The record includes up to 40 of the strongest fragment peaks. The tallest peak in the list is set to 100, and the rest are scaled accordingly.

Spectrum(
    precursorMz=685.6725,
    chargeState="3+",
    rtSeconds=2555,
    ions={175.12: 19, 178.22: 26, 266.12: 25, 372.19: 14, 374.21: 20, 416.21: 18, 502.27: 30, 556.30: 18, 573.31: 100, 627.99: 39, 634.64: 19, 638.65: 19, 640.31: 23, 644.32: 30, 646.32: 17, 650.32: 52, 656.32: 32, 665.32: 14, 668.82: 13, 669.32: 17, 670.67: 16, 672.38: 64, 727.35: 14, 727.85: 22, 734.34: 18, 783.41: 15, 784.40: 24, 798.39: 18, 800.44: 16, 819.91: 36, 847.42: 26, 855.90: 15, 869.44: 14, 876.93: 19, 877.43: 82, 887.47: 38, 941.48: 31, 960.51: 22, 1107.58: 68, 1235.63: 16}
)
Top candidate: TAKDALTSVQESQVAQQAR + an aluminium ion in place of three protons (+23.958 Da) (site open)
Certainty: 40%
Precursor neutral mass: 2053.996 Da
Peak labels:
| m/z | ion |
|---|---|
| 175.12 | y1 |
| 374.21 | y3 |
| 502.27 | y4 |
| 573.31 | y5 |
| 672.38 | y6 |
| 800.44 | y7 |
| 416.21 | b4 |
| 783.41 | y7-NH3 |
| 668.82 | y12-H2O++ |

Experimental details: Sample source (organism): Macaca mulatta. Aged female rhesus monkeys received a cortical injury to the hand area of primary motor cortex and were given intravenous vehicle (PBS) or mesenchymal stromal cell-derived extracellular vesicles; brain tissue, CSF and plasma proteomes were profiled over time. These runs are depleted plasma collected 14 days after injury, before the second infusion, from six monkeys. Sample conditions: material: depleted plasma; health: cortical injury of primary motor cortex; time: 14 days after injury (before second infusion). The proteins had been digested by trypsin. The peptide ions were fragmented by HCD; the mass spectrometer was Orbitrap Fusion Lumos.